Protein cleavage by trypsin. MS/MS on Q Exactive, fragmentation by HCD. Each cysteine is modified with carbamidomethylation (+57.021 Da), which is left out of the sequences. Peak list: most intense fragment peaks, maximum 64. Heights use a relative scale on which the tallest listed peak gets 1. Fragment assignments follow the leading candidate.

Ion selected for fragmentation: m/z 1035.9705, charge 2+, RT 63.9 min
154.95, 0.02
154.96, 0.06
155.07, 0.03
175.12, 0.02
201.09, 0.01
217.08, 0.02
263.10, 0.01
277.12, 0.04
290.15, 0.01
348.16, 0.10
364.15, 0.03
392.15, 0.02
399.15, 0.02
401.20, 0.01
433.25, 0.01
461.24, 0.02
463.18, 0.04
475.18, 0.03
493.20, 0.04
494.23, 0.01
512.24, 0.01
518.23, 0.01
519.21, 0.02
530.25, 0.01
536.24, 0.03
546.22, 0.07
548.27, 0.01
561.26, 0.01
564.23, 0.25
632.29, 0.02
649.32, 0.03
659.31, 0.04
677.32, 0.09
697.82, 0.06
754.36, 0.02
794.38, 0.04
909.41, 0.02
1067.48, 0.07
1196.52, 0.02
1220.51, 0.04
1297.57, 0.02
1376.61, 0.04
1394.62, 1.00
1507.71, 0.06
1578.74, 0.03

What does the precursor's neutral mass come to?
Using (m/z − 1.00728) × 2, the mass is 2069.926 Da.

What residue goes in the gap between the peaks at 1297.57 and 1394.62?
Delta = 97.05; match: proline (P) (residue mass 97.05).

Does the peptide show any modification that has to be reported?
No modifications to list.

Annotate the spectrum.
175.12 y1 +R; 290.15 y2 +D; 794.38 y6; 909.41 y7 +D; 1067.48 y9 +GT; 1196.52 y10 +E; 1297.57 y11 +T; 1394.62 y12 +P; 697.82 y12++; 1507.71 y13 +I; 754.36 y13++; 1578.74 y14 +A; 217.08 b2 +TD; 364.15 b3 +F; 493.20 b4 +E; 564.23 b5 +A; 677.32 b6 +I; 1376.61 y12-H2O; 475.18 b4-H2O; 546.22 b5-H2O; 659.31 b6-H2O; 536.24 a5; 649.32 a6; 201.09 int(EA); 263.10 int(DF); 277.12 int(FE); 348.16 int(FEA); 392.15 int(DFE); 461.24 int(FEAI); 463.18 int(DFEA)

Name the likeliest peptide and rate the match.
TDFEAIPTEGTDQNYVDR
How sure: 99%

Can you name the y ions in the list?
y1, y2, y6, y7, y9, y10, y11, y12, y13 and y14.